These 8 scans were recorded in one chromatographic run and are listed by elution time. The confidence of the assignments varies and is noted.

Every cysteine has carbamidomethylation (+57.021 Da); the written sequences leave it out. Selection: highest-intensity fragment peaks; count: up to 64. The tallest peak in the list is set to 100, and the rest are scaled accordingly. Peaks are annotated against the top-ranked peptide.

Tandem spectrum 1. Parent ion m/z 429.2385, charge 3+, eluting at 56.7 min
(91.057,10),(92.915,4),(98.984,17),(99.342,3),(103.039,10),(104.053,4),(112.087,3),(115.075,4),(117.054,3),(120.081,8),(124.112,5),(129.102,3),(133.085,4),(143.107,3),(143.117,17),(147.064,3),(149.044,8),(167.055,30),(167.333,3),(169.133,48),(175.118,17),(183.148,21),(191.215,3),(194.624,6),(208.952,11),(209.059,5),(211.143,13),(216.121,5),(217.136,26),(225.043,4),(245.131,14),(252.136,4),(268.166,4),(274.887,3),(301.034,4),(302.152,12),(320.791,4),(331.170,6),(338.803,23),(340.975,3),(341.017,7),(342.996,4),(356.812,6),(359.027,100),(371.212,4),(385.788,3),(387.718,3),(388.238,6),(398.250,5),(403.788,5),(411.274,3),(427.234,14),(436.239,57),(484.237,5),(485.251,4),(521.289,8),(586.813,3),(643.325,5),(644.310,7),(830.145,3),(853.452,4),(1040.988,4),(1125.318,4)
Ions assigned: 175.118 y1, 388.238 y3, 194.624 y3 2+, 252.136 y4 2+, 331.170 y6 2+, 387.718 y7 2+, 436.239 y8 2+, 521.289 y10 2+, 586.813 y11 2+, 245.131 b2, 302.152 b3, 371.212 y3-NH3, 643.325 y6-H2O, 644.310 y6-NH3, 853.452 y8-H2O, 427.234 y8-H2O 2+, 217.136 a2, 268.166 internal GIP, 484.237 internal PLTGN(deam), 104.053 immonium M, 112.087 immonium R-NH3
Candidate sequences:
1. LMGIPLTGN(deam)GRR [0.99]
Precursor mass error: -2.8 ppm

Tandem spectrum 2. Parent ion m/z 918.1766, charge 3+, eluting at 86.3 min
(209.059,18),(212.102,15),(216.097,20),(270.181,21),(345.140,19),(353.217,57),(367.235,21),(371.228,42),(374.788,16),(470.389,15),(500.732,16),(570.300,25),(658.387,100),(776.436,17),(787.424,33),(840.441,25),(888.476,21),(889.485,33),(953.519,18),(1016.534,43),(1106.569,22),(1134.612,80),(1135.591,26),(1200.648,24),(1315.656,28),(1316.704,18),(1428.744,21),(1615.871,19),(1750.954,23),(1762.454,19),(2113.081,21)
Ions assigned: 658.387 y6, 787.424 y7, 888.476 y8, 1016.534 y9, 1200.648 y11, 1134.612 y21 2+, 270.181 b3, 371.228 b4, 776.436 b15 2+, 353.217 b4-H2O, 212.102 internal PN, 889.485 y8 iso1
Candidate sequences:
1. AVVTLPNVAHHAILDALQTEPSVSLR picked at isotope +1 [0.90]

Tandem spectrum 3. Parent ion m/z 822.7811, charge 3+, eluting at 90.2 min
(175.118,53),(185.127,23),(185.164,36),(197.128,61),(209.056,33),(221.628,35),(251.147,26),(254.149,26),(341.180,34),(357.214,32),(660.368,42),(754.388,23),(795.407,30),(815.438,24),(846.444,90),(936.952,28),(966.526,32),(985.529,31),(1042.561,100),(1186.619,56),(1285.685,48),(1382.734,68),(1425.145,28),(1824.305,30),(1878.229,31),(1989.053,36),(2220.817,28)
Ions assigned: 175.118 y1, 660.368 y6, 846.444 y7, 1042.561 y9, 1186.619 y11, 1285.685 y12, 1382.734 y13, 357.214 b4, 966.526 b11-H2O, 185.164 a2, 197.128 internal VP, 254.149 internal PVG, 341.180 internal PVGS
Candidate sequences:
1. LVSGLVGEAGTVPVGSPVWGETVVR picked at isotope +1 [0.90]

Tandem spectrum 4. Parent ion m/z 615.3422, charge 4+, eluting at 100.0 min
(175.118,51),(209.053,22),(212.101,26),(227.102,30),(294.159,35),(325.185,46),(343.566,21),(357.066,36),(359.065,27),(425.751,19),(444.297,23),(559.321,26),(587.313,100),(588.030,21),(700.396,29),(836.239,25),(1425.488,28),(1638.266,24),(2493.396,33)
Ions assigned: 175.118 y1, 587.313 y5, 294.159 y5 2+, 700.396 y6, 212.101 b2, 325.185 b3, 227.102 internal PE
Candidate sequences:
1. NPLIGIGSLATHLAEQAALPESVR picked at isotope +1 [0.60]
2. anything else [0.40]

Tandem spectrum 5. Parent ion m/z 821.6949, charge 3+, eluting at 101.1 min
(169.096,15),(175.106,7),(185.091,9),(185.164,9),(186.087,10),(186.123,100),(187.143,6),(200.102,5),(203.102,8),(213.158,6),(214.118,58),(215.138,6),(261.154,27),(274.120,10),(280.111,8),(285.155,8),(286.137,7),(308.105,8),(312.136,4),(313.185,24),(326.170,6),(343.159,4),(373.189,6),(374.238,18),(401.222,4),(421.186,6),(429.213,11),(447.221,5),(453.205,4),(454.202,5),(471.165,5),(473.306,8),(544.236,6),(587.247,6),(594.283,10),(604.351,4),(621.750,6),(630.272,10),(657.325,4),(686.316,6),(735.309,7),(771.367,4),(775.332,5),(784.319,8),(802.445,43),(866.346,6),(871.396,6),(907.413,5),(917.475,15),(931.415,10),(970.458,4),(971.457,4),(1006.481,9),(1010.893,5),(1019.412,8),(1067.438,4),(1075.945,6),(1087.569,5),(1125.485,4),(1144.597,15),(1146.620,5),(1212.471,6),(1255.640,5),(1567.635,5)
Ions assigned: 261.154 y2, 447.221 y4, 735.309 y6, 931.415 y8, 1567.635 y13, 784.319 y13 2+, 1019.412 y16 2+, 1075.945 y17 2+, 1125.485 y18 2+, 214.118 b2, 313.185 b3, 429.213 y4-H2O, 775.332 y13-H2O 2+, 1010.893 y16-NH3 2+, 1067.438 y17-NH3 2+, 186.123 a2, 185.091 internal SP, 185.164 internal VL-CO, 186.087 internal QG, 213.158 internal VL, 274.120 internal LC, 280.111 internal CF-CO, 308.105 internal CF, 373.189 internal VLC, 421.186 internal LCF, 471.165 internal CFY
Candidate sequences:
1. NVVLCFYPLDWSPVCQGENK, carrying a calcium ion in place of two protons (+37.947 Da) at an undetermined site [0.40]
2. anything else [0.60]

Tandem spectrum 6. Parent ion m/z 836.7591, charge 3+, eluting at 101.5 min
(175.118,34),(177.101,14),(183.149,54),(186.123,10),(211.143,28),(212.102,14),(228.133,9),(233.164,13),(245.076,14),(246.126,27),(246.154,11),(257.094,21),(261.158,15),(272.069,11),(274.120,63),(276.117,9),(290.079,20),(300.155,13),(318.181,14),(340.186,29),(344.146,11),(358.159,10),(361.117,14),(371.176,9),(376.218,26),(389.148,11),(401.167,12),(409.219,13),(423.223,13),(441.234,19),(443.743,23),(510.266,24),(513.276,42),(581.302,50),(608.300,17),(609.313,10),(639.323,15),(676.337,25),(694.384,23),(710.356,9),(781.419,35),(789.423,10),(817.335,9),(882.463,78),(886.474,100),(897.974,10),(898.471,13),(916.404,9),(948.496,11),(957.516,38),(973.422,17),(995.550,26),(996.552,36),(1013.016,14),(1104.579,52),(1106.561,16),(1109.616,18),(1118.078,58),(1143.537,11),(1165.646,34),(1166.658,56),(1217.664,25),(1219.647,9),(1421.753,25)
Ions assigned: 376.218 y4, 513.276 y5, 676.337 y6, 789.423 y7, 886.474 y8, 443.743 y8 2+, 957.516 y9, 1104.579 y10, 1217.664 y11, 1421.753 y13, 300.155 b3, 817.335 b7, 916.404 b8, 973.422 b9, 1143.537 b11, 228.133 internal GIG, 318.181 internal IGF, 344.146 internal DEV, 358.159 internal IDE, 361.117 internal AEC, 389.148 internal CID, 401.167 internal DEVG, 639.323 internal PLYHGA
Candidate sequences:
1. VAECIDEVGIGFLFAPLYHGATK picked at isotope +1 [0.99]

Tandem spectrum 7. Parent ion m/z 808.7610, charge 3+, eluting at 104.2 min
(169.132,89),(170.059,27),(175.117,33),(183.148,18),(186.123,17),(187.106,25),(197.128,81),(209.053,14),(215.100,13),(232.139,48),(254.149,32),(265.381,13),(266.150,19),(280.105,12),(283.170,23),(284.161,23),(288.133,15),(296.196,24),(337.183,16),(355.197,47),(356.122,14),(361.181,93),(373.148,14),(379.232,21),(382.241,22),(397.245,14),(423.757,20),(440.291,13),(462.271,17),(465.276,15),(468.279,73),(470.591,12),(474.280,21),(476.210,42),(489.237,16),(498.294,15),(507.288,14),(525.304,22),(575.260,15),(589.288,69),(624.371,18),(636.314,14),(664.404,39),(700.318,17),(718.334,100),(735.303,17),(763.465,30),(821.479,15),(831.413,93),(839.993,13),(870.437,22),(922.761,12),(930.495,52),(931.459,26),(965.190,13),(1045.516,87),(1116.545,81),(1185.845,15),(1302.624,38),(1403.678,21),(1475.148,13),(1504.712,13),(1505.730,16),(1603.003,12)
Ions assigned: 175.117 y1, 232.139 y2, 361.181 y3, 476.210 y4, 589.288 y5, 718.334 y6, 831.413 y7, 930.495 y8, 1045.516 y9, 1116.545 y10, 1302.624 y11, 1403.678 y12, 1504.712 y13, 254.149 b3, 624.371 b7, 700.318 y6-H2O, 169.132 internal VP-CO, 187.106 internal VS, 197.128 internal VP, 215.100 internal DV, 266.150 internal PVS-H2O, 284.161 internal PVS, 288.133 internal TW, 296.196 internal VPV, 355.197 internal PVSA, 373.148 internal WAD, 397.245 internal PVVT, 468.279 internal PVSAL
Candidate sequences:
1. GVPVSALPVVTTWADVIELDEGR picked at isotope +1 [0.99]

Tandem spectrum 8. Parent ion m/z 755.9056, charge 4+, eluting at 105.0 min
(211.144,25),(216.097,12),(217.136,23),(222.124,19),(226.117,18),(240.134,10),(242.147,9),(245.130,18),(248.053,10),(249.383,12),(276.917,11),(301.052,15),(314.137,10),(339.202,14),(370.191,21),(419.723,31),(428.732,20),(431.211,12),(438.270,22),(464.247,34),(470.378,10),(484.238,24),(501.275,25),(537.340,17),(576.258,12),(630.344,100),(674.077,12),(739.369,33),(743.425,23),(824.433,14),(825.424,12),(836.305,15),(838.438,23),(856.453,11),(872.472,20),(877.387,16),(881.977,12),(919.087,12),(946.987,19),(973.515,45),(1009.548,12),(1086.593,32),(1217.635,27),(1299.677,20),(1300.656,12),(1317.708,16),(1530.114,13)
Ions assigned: 630.344 y5, 743.425 y6, 872.472 y7, 973.515 y8, 1086.593 y9, 1217.635 y10, 824.433 y14 2+, 856.453 b9, 1299.677 y11-NH3, 739.369 b8-H2O, 838.438 b9-H2O, 242.147 internal VAA, 431.211 internal TTEV, 484.238 internal PEEK
Candidate sequences:
1. TALQNAASVAALM(ox)LTTEVMITEIPEEKK picked at isotope +2 [0.90]

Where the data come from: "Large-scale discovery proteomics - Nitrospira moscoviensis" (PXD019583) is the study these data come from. The sample under study is from Nitrospira moscoviensis. The sample: run type: fraction series; strain: M-1; genome: NZ_CP011801.1; material: cells; medium: NOB mineral salts medium with nitrite; setting: membrane bioreactor, steady state; extract: soluble protein fraction, high pH reversed-phase fractionated; fraction: high pH fraction 7. Cleaved with trypsin. Mass spectrometer: Q Exactive.